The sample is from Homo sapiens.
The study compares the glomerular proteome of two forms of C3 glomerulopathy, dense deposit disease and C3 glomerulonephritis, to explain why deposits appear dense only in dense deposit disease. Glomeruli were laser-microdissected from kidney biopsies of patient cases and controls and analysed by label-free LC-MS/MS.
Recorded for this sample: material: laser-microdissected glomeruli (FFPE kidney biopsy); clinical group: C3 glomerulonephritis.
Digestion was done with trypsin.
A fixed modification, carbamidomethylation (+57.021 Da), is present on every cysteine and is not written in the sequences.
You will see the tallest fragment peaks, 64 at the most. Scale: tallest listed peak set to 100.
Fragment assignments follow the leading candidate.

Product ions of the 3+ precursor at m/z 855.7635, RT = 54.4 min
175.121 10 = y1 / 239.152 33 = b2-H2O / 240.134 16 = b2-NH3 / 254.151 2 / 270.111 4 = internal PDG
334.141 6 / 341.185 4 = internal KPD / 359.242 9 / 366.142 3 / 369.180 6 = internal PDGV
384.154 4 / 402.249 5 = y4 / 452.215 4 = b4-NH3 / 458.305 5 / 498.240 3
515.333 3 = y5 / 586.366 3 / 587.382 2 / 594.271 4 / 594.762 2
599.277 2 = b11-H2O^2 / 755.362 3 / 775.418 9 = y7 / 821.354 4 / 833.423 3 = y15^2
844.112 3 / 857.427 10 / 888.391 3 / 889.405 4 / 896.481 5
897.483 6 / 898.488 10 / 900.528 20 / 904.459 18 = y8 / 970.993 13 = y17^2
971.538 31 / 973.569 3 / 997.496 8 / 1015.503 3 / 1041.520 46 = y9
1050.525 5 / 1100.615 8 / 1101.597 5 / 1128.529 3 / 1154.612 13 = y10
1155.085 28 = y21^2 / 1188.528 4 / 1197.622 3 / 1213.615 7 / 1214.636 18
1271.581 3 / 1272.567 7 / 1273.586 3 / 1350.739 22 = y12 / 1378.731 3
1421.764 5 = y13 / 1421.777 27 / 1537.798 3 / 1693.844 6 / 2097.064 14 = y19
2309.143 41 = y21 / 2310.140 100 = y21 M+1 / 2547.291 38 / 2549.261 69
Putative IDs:
1. QKPDGVFQEDAPVIHQ[+0.9840]EMIGGLR (0.98)
PTMs: deamidation on Q16 | Molecular formula: C112H177N31O36S | Precursor mass error: -0.3 ppm | Matched intensity: 52% | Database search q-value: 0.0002